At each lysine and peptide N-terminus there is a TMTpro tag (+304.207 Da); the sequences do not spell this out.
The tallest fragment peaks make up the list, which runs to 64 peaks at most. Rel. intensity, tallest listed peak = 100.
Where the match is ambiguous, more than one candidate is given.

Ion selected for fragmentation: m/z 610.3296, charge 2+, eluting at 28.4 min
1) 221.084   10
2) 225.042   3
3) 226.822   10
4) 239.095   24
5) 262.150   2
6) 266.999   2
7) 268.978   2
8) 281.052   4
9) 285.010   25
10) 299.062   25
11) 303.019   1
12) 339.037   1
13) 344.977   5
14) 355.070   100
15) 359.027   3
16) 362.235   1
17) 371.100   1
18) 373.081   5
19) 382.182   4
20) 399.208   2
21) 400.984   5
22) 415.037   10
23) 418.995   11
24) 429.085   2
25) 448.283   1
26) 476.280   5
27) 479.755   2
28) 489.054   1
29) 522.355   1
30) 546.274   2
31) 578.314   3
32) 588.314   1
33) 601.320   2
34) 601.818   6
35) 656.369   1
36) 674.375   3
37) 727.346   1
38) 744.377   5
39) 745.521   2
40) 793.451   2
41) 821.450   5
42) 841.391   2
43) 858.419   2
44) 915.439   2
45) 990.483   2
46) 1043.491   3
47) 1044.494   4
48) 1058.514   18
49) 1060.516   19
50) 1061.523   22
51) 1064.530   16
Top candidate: GNPTFHSR
Match confidence: strong
Monoisotopic mass: 1218.6430 Da
Precursor mass error: +1.3 ppm
Protein: LysM domain-containing protein (Bd0063, Q6MRL4)
Species: Bdellovibrio bacteriovorus
Precursor neutral mass: 1218.645 Da
Interpreted peaks: 262.150 y2+, 399.208 y3+, 546.274 y4+, 744.377 y6+, 858.419 y7+, 362.235 b1+, 476.280 b2+, 674.375 b4+, 821.450 b5+, 479.755 b6++, 382.182 y3-NH3+, 727.346 y6-NH3+, 841.391 y7-NH3+, 656.369 b4-H2O+, 448.283 a2+, 793.451 a5+, 601.320 precursor-H2O++, 601.818 precursor-NH3++

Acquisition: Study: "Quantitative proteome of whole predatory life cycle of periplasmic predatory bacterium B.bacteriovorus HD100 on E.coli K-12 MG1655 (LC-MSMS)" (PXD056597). The biological material was derived from Bdellovibrio bacteriovorus HD100. Experimental condition: strain: HD100 and K-12 MG1655; material: cell pellet; genotype: wild type; medium: Ca/HEPES buffer. Proteins were digested with trypsin. Acquired on Orbitrap Fusion Lumos.